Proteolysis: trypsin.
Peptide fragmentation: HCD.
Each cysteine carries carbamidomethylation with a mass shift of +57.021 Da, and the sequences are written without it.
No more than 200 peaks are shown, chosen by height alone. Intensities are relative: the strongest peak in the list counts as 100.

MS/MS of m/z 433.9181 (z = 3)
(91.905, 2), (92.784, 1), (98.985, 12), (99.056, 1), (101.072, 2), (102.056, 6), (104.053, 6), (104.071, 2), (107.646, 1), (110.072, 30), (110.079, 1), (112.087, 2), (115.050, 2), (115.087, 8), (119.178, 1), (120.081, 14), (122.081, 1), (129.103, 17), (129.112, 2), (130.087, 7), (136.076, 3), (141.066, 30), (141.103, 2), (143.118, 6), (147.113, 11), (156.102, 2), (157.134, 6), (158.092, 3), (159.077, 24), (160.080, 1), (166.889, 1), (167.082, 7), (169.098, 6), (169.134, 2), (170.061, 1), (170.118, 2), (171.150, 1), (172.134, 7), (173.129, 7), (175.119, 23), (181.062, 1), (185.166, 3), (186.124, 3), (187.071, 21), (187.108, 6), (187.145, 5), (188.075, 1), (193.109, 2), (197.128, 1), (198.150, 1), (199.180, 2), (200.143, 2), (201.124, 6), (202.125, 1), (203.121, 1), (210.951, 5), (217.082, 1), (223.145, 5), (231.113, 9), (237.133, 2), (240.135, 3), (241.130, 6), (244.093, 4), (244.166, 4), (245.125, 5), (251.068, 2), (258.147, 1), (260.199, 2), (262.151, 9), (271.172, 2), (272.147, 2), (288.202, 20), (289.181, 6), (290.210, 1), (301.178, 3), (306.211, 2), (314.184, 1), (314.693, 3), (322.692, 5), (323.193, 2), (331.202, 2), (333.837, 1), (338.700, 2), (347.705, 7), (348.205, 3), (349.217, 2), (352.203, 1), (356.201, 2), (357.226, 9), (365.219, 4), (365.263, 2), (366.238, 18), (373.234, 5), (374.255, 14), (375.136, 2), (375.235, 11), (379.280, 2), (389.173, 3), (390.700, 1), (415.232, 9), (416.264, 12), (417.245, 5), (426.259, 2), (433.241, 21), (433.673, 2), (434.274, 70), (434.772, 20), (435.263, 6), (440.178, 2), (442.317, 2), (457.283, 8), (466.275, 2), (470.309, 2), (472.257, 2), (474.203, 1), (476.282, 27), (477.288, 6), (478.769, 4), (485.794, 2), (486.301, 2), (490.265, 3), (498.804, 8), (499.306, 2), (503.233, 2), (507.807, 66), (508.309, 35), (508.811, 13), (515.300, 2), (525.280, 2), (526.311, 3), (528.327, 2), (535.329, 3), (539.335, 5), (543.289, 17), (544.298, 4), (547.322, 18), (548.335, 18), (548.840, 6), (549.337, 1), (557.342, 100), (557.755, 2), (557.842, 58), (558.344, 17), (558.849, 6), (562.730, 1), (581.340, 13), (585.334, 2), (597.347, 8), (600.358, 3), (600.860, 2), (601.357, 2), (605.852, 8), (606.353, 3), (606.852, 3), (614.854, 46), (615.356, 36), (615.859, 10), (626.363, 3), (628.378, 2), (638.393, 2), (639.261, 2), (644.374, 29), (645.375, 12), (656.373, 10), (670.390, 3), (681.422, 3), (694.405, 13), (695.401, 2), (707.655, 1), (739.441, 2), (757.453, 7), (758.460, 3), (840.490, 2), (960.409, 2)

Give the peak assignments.
112.087 = imm. R-NH3 | 129.112 = imm. R | 141.103 = int. PA-CO | 158.092 = y1-NH3 | 159.077 = a2 | 160.080 = a2 iso1 | 169.098 = int. PA | 173.129 = int. VT-CO | 175.119 = y1 | 187.071 = b2 | 188.075 = b2 iso1 | 201.124 = int. VT | 202.125 = int. VT iso1 | 245.125 = y2-NH3 | 258.147 = a3 | 262.151 = y2 | 272.147 = b5++ | 322.692 = y6++ | 323.193 = y6++ iso1 | 357.226 = y3-H2O | 375.235 = y3 | 457.283 = y8++ | 470.309 = int. VTRL | 476.282 = y4 | 477.288 = y4 iso1 | 498.804 = y9-H2O++ | 499.306 = y9-H2O++ iso1 | 507.807 = y9++ | 508.309 = y9++ iso1 | 508.811 = y9++ iso2 | 525.280 = b5-H2O | 543.289 = b5 | 544.298 = b5 iso1 | 547.322 = y5 | 548.335 = y10-H2O++ | 548.840 = y10-H2O++ iso1 | 549.337 = y10-H2O++ iso2 | 557.342 = y10++ | 557.842 = y10++ iso1 | 558.344 = y10++ iso2 | 558.849 = y10++ iso3 | 605.852 = y11-H2O++ | 606.353 = y11-H2O++ iso1 | 606.852 = y11-H2O++ iso2 | 614.854 = y11++ | 615.356 = y11++ iso1 | 615.859 = y11++ iso2 | 626.363 = y6-H2O | 628.378 = a6 | 644.374 = y6 | 645.375 = y6 iso1 | 656.373 = b6 | 739.441 = y7-H2O | 757.453 = y7 | 758.460 = y7 iso1

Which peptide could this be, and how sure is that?
ADVTRLPATLSR (prob. 99%)

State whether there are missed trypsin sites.
n = 1; after R5.

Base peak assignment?
Identity of m/z 557.342: y10++ - the last 10 residues (VTRLPATLSR), charge 2+.

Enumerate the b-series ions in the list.
b2, b5 and b6.

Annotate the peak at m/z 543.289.
m/z: 543.289 | Ion: b5 | Description: the first 5 residues (ADVTR), charge 1+